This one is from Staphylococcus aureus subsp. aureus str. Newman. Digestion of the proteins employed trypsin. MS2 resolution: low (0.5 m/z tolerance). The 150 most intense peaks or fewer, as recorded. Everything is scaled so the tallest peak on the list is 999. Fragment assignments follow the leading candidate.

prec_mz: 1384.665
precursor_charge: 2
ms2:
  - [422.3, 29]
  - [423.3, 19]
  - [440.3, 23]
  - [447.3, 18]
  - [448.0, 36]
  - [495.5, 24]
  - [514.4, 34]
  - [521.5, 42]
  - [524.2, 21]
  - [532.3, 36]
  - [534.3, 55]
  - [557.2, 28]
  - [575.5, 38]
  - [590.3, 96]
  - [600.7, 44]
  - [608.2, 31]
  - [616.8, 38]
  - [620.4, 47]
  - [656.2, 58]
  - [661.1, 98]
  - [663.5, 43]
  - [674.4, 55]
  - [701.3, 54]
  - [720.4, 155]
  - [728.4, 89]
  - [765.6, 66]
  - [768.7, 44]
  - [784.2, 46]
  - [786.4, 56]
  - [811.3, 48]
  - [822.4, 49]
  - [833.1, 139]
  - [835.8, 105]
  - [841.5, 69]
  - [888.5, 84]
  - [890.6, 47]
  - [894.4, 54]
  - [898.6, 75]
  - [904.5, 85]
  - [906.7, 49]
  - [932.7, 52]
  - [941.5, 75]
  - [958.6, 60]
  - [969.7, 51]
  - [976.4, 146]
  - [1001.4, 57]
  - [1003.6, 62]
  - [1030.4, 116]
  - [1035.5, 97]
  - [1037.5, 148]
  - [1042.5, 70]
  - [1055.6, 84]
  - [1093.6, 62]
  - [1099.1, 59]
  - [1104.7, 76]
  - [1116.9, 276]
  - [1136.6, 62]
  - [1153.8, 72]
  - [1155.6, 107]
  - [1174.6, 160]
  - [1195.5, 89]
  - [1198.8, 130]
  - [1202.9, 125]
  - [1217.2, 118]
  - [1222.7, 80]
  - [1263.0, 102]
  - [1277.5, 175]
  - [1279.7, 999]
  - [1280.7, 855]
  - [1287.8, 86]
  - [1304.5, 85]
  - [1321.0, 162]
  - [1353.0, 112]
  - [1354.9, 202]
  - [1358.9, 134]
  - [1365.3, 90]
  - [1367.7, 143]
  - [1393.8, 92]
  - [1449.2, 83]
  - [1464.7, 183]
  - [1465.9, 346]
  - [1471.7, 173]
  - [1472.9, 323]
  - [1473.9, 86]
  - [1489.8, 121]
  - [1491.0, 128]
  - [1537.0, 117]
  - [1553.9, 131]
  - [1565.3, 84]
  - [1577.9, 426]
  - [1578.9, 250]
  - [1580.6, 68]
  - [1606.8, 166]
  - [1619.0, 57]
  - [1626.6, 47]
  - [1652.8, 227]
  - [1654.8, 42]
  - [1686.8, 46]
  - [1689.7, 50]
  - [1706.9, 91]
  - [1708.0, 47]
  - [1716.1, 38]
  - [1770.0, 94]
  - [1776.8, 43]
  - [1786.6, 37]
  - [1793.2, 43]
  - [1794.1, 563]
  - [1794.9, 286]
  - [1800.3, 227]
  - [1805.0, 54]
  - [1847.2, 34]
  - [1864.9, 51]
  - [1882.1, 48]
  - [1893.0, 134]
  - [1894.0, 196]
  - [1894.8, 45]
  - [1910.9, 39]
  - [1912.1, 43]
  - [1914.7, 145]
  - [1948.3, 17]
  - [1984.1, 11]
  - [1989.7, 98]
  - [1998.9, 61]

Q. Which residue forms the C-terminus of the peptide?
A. K (lysine).

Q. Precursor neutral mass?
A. Result 2767.315 Da; calc: (m/z − 1.00728) × 2.

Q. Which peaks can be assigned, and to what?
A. 557.2 is y(5); 720.4 is y(6); 904.5 is y(8); 1035.5 is y(9); 1279.7 is y(11); 1393.8 is y(12); 1464.7 is y(13); 1577.9 is y(14); 1706.9 is y(15); 1794.1 is y(16); 1893.0 is y(17); 1003.6 is y(18)²⁺; 1116.9 is y(20)²⁺; 1489.8 is b(14); 1864.9 is b(17); 1776.8 is y(16)-NH3; 888.5 is y(16)-H2O²⁺; 958.6 is b(9)-NH3; 1174.6 is b(11)-NH3; 1471.7 is b(14)-H2O; 1280.7 is y(11)+i; 1491.0 is b(14)+i; 1578.9 is y(14)+i; 1708.0 is y(15)+i; 1794.9 is y(16)+i

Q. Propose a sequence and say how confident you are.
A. TNSAYPELVSELANPFMAIYDTDAK(+8.01), probability 99%

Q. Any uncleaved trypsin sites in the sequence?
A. There are none.

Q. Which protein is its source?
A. ABC transporter, substrate-binding protein (NWMN_0173, A0A0H3KDN6), residues 137 to 161.

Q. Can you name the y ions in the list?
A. y5, y6, y8, y9, y11, y12, y13, y14, y15, y16, y17, y18 and y20.

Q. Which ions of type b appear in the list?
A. b14 and b17.